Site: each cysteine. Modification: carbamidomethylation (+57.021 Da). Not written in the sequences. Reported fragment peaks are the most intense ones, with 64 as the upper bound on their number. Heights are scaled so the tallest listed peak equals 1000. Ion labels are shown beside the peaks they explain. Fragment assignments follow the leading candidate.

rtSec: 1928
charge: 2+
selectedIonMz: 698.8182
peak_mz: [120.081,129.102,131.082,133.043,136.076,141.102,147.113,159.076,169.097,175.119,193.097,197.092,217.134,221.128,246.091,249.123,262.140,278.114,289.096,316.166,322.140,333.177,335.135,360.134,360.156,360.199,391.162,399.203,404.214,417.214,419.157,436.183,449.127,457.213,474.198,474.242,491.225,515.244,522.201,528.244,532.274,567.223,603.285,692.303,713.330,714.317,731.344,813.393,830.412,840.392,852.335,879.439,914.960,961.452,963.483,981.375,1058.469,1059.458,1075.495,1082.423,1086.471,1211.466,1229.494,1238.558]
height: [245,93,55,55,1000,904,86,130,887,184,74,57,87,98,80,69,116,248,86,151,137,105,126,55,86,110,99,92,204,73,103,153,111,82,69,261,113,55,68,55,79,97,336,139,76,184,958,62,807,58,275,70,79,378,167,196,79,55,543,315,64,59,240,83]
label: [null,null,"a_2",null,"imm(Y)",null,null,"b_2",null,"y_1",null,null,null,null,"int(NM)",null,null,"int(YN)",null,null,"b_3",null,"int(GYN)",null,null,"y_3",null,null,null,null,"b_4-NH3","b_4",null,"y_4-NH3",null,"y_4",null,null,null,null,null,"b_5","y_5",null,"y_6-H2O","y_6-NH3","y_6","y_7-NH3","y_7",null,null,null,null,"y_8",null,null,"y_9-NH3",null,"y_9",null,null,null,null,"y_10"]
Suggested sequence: TGYNMVQENGQR
Estimated probability: 0.99
Next best: none close
PTMs: none
Elemental formula: C56H89N19O21S
Mass error: +1.2 ppm
Explained intensity: 51%
Protein's organism: Homo sapiens
Neutral mass: 1395.622 Da

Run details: The sample comes from Homo sapiens. Enzymatic digestion was performed using trypsin. These are HCD spectra.